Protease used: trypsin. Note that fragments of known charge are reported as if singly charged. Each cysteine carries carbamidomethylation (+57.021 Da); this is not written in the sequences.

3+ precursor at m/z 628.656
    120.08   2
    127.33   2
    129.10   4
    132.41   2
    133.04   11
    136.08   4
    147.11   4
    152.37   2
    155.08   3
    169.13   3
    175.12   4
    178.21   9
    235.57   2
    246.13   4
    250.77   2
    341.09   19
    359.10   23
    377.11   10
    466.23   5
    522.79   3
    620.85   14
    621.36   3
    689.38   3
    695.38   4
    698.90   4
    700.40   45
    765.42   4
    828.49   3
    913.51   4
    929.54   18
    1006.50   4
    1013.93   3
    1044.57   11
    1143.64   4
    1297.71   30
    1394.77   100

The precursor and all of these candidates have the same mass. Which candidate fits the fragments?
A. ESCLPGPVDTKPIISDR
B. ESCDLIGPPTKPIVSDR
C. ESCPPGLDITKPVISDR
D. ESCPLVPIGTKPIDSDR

The answer is A, ESCLPGPVDTKPIISDR. Compare the matched b and y ions: 10 for A, 2 for B, 3 for C and 3 for D.

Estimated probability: 99%
Fragment ions:
133.04: imm C(cam)
155.08: internal PG
175.12: y1
359.10: b3-H2O
377.11: b3
466.23: internal PGPVD
522.79: y9++
620.85: y11++
700.40: y6
929.54: y8
1044.57: y9
1143.64: y10
1297.71: y12
1394.77: y13